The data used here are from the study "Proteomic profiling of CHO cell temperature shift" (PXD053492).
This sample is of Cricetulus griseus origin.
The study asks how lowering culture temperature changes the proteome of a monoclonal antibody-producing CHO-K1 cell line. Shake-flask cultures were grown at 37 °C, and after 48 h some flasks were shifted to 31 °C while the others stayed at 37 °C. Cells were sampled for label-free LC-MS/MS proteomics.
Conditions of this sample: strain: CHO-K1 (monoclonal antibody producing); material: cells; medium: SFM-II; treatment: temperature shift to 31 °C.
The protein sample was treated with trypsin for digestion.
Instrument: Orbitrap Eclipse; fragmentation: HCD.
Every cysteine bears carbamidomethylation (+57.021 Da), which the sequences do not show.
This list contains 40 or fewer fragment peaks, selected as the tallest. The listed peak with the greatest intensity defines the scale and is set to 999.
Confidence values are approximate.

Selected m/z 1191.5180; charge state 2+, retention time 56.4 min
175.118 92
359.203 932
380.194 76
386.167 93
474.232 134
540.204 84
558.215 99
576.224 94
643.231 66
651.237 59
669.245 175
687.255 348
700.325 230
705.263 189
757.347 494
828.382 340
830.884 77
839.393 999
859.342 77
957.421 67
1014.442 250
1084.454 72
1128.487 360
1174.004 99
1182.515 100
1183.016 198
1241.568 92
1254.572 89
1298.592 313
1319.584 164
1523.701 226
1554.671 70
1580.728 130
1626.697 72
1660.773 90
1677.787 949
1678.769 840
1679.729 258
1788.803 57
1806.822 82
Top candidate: SGTGTGDEPGPQGLNGEAGPEDPSR (99%)
Mods: none | Formula: C95H148N30O42 | Calculated monoisotopic mass: 2381.0367 Da | Order not shown by the fragments: S1-D7, P11-Q12, P20-E21, P23-S24
Matched peaks:
175.118 92 y1
359.203 932 y3
380.194 76 int PGPQ
386.167 93 b5-H2O
474.232 134 y4
540.204 84 ?
558.215 99 b7-H2O
576.224 94 b7
643.231 66 ?
651.237 59 ?
669.245 175 ?
687.255 348 b8-H2O
700.325 230 y6
705.263 189 b8
757.347 494 y7
828.382 340 y8
830.884 77 y17-NH3^2+
839.393 999 y17^2+
859.342 77 b10
957.421 67 y9
1014.442 250 y10
1084.454 72 b12
1128.487 360 y11
1174.004 99 ?
1182.515 100 precursor-H2O^2+
1183.016 198 precursor-NH3^2+
1241.568 92 y12
1254.572 89 b14
1298.592 313 y13
1319.584 164 ?
1523.701 226 y15
1554.671 70 b17
1580.728 130 y16
1626.697 72 ?
1660.773 90 y17-NH3
1677.787 949 y17
1678.769 840 ?
1679.729 258 ?
1788.803 57 y18-H2O
1806.822 82 y18